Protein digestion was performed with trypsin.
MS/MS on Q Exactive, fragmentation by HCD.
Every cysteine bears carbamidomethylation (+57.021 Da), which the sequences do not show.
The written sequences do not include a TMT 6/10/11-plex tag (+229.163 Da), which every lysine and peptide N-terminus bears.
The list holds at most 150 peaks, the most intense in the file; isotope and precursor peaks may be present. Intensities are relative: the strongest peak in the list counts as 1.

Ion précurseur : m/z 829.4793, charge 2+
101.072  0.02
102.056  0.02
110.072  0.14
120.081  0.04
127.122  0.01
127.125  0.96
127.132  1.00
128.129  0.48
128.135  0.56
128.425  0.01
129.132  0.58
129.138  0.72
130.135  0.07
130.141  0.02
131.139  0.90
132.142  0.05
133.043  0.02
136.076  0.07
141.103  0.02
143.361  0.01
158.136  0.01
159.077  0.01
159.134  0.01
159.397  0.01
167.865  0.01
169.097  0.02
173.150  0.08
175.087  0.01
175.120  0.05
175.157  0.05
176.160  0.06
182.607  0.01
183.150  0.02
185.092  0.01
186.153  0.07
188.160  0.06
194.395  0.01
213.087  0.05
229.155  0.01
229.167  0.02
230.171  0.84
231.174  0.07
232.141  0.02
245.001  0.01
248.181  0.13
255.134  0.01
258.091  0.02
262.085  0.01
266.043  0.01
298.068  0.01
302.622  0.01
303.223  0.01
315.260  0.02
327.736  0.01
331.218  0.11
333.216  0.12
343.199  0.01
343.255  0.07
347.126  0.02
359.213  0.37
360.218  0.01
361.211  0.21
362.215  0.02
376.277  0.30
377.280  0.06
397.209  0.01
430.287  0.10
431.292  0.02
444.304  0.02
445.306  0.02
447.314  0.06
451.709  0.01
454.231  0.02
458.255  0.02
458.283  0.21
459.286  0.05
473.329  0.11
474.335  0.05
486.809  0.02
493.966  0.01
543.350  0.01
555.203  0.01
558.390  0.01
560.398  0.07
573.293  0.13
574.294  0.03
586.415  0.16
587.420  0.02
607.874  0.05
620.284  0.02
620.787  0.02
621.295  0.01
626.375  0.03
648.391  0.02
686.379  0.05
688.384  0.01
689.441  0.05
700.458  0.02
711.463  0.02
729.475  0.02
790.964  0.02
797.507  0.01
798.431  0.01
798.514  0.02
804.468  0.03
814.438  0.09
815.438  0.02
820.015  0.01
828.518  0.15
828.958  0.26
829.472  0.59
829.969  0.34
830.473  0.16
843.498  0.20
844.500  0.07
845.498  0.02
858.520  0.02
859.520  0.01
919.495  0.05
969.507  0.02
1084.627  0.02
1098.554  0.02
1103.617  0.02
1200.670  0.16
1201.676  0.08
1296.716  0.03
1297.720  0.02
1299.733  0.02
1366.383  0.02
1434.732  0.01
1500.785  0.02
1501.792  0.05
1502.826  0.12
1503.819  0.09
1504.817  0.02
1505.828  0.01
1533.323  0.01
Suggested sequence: EVPALDDELAK
Probability: 0.99
Runners-up: none found
Molecular formula: C68[13C]8H126N14[15N]2O24
Monoisotopic mass: 1656.9340 Da
Explained intensity: 70%
Order not shown by the fragments: none
Peak identities: y1+ (376.277) | y2+ (447.314) | y3+ (560.398) | y4+ (689.441) | y5+ (804.468) | y6+ (919.495) | y8+ (1103.617) | y9+ (1200.670) | y10+ (1299.733) | b1+ (359.213) | b2+ (458.283) | b4+ (626.375) | b7+ (969.507) | b8+ (1098.554) | a1+ (331.218) | a2+ (430.287) | parent++ (829.472) | internal-PALD (397.209) | imm. E (102.056) | cleaved tag (230.171) | reporter (127.122) | reporter (127.125) | reporter (127.132) | reporter (128.129) | reporter (128.135) | reporter (129.132) | reporter (129.138) | reporter (130.135) | reporter (130.141) | reporter (131.139) | reporter M+1 (132.142) | cleaved tag M+1 (231.174) | b1+ M+1 (360.218) | y1+ M+1 (377.280) | a2+ M+1 (431.292) | b2+ M+1 (459.286) | parent++ M+1 (829.969) | parent++ M+2 (830.473) | y9+ M+1 (1201.676)